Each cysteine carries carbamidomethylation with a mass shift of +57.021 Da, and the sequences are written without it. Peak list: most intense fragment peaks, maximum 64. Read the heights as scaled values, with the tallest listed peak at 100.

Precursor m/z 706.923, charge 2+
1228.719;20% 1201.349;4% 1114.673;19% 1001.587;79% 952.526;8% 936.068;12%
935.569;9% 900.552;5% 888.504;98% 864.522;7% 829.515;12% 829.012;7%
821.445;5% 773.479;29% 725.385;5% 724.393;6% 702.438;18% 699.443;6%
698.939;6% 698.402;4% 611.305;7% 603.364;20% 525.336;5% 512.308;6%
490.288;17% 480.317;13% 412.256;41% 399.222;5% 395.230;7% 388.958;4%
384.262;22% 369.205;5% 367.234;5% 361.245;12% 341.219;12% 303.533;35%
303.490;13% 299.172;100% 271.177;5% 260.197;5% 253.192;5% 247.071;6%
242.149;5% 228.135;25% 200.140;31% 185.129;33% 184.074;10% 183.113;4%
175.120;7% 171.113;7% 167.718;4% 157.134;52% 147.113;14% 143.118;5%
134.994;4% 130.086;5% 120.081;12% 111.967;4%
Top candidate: ALNLLDAVIETIK (very strong, 99%)
Modifications: none | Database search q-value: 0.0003 | Neutral mass: 1411.831 Da
Peak annotations: {"b3": 299.172, "y8": 888.504, "y9": 1001.587, "a2": 157.134, "b4": 412.256, "b2": 185.129, "int. LN-CO": 200.140, "y7": 773.479, "int. LN": 228.135, "a4": 384.262, "y5": 603.364, "y11": 1228.719, "y10": 1114.673, "y6": 702.438, "y4": 490.288, "y1": 147.113, "y3": 361.245, "int. LNL": 341.219, "b4-NH3": 395.230, "int. AV": 171.113, "int. AV-CO": 143.118, "int. LDAV": 399.222, "a3": 271.177, "y1-NH3": 130.086, "y2": 260.197, "b5": 525.336, "precursor-NH3++": 698.402}

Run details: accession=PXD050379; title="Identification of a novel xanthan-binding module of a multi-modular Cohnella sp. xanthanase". Taxon: Cohnella sp. The sample: strain: 56 VKM B-36720; genome: JAZDQE000000000; material: culture supernatant (secretome); extract: in-gel tryptic digest. The proteins were cleaved with trypsin. Fragmentation was carried out by HCD, with Q Exactive HF as the instrument.